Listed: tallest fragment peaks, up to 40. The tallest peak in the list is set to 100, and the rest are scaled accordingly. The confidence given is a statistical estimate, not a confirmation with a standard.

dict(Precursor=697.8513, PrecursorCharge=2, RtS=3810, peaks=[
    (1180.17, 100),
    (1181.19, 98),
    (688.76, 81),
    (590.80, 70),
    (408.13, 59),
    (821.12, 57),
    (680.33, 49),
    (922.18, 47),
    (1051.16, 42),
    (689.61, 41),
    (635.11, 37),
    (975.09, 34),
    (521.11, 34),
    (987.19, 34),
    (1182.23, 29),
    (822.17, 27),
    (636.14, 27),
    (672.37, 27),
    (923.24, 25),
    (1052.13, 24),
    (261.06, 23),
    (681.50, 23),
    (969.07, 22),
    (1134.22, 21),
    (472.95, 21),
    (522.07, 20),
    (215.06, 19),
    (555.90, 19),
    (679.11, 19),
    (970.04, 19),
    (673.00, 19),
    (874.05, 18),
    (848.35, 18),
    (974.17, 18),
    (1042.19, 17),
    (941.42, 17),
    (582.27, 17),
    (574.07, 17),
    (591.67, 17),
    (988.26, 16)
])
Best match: TIEQ[Deamidated]TWNLFNK, 0.95
Matched intensity: 62%
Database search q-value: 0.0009
Precursor neutral mass: 1393.688 Da
Order not fixed by the main ion series: T1-I2, N10-K11
What each peak is: 215.06 [b2] | 261.06 [y2] | 408.13 [y3] | 472.95 [b4] | 521.11 [y4] | 555.90 [b5-H2O] | 574.07 [b5] | 590.80 [y9^2] | 635.11 [y5] | 688.76 [precursor-H2O^2] | 821.12 [y6] | 822.17 [y6 iso1] | 874.05 [b7] | 922.18 [y7] | 923.24 [y7 iso1] | 969.07 [b8-H2O] | 987.19 [b8] | 988.26 [b8 iso1] | 1051.16 [y8] | 1052.13 [y8 iso1] | 1134.22 [b9] | 1180.17 [y9]

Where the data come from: The protease here was trypsin. Ion dissociation was performed by CID. Expect fragment mass errors of up to 0.5 m/z.